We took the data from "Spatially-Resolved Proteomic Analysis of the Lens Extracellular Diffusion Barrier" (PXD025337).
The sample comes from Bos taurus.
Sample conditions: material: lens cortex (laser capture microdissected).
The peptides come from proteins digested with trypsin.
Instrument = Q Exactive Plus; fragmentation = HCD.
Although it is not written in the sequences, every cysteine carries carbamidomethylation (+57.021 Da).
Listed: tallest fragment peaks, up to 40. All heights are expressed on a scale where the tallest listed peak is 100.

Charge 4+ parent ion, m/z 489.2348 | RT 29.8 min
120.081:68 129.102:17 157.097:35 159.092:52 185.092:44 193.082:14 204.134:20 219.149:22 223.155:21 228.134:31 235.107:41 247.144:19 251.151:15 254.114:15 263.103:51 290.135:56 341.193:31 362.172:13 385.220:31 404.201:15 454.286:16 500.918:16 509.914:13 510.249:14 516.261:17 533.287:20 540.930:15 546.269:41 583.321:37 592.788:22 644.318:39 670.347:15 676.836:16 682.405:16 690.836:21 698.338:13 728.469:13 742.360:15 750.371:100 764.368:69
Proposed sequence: IRDMQWHQ(+0.98)RGAFHPSS 0.80
Fragment assignments:
- 120.08: immonium F
- 159.09: immonium W
- 193.08: y2
- 290.14: y3
- 385.22: b3
- 509.91: b12³⁺
- 510.25: b12³⁺ isotope
- 516.26: b4
- 644.32: b5
- 690.84: b11²⁺
- 764.37: b12²⁺